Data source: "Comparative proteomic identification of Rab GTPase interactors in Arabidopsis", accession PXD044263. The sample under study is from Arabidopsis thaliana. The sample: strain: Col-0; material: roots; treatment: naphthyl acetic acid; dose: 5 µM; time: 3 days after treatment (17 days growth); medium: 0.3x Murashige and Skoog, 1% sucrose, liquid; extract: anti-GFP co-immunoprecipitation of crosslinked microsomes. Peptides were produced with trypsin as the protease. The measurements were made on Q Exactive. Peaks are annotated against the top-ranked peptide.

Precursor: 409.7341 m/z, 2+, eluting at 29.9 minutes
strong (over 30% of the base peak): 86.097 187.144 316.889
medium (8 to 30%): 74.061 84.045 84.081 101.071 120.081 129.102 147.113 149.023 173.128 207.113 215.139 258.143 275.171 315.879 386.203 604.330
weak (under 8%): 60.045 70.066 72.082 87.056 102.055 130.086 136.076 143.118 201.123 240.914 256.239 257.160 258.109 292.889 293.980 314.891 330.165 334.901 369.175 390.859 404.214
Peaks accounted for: {"y1": 147.113, "y2": 275.171, "y3": 404.214, "y5": 604.330, "b2": 215.139, "y1-H2O": 129.102, "y1-NH3": 130.086, "y2-H2O": 257.160, "y2-NH3": 258.143, "y3-H2O": 386.203, "a1": 74.061, "a2": 187.144, "int. LS-CO": 173.128, "int. LS": 201.123, "int. EQ": 258.109, "int. SIE": 330.165, "Imm-S": 60.045, "Imm-E-H2O": 84.045, "Imm-K-NH3": 84.081, "Imm-L/I": 86.097, "Imm-Q": 101.071, "Imm-E": 102.055}
Candidate: TLSIEQK (fairly high)
PTMs: none; Molecular formula: C35H63N9O13; Calculated monoisotopic mass: 817.4545 Da; Mass error: -1.1 ppm; Precursor neutral mass: 817.454 Da; Residues whose order the peaks leave open: T1-L2, S3-I4